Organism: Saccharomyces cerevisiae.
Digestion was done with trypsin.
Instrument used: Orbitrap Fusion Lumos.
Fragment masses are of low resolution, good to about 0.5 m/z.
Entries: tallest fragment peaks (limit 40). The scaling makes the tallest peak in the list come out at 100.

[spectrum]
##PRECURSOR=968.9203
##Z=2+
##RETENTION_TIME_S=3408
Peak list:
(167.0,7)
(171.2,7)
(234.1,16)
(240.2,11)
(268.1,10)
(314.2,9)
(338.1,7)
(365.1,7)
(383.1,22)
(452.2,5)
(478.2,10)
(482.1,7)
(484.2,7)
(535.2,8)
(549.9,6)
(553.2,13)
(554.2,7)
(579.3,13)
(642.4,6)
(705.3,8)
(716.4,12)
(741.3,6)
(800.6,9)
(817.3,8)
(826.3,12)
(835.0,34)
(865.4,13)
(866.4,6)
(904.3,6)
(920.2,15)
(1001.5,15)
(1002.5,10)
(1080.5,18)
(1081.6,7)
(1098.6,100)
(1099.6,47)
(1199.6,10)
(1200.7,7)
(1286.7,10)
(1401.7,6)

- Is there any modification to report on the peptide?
  Yes, list phosphorylation on S3.

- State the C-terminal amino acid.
  Lysine, K.

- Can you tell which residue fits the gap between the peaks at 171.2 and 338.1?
  Spacing 166.9 -> serine (S) with phosphorylation, residue mass 167.0.

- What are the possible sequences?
  #1 AVS[Phospho]PTDSTPPSTHTEDSK (0.98)

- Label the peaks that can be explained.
  y2 234.1, y4 478.2, y5 579.3, y6 716.4, y7 817.3, y8 904.3, y9 1001.5, y10 1098.6, y10 2+ 549.9, y11 1199.6, y12 1286.7, y13 1401.7, y15 2+ 800.6, b2 171.2, b3 338.1, y10-H2O 1080.5, y16-H3PO4 2+ 835.0, b3-H3PO4 240.2, b6-H3PO4 553.2, b8-H3PO4 741.3, precursor-H3PO4 2+ 920.2, y9 isotope 1002.5, y10 isotope 1099.6, y11 isotope 1200.7